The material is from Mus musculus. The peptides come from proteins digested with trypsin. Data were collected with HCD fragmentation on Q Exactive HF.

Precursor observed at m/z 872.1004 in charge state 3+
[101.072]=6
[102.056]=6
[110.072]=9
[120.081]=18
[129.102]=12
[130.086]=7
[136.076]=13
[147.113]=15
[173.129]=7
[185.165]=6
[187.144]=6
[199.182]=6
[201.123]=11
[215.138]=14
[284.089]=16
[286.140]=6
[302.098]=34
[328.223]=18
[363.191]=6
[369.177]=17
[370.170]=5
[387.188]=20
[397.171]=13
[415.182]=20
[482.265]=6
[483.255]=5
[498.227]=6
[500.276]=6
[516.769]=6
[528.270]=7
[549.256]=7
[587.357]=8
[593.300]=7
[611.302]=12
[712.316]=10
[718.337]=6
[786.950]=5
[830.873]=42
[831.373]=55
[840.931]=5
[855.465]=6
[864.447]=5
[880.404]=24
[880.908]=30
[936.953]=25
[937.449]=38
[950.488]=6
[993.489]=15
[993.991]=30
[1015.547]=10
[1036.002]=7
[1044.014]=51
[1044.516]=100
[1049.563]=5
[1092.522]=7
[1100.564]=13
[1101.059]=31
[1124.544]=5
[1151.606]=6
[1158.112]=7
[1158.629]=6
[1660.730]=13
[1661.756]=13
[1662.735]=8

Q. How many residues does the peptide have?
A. Residues: 23.

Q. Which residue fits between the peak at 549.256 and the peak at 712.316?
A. With a residue mass of 163.063, tyrosine (Y) matches the gap of 163.060.

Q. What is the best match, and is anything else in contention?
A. EGDLITLLVPEARDGWHYGESEK
Confidence: 99%

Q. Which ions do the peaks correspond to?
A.
102.056: a1
110.072: immonium H
129.102: y1-H2O
130.086: y1-NH3
136.076: immonium Y
147.113: y1
187.144: int(IT-CO)
215.138: int(IT)
284.089: b3-H2O
286.140: int(GDL)
302.098: b3
328.223: int(LIT)
363.191: y3
387.188: a4
397.171: b4-H2O
415.182: b4
528.270: b5
549.256: y5
611.302: b6-H2O
712.316: y6
830.873: y14++
831.373: y7-H2O
880.404: y15++
880.908: y15++ 13C
936.953: y16++
937.449: y16++ 13C
993.489: y17++
993.991: y17++ 13C
1044.014: y18++
1044.516: y18++ 13C
1100.564: y19++
1101.059: y19++ 13C
1660.730: y14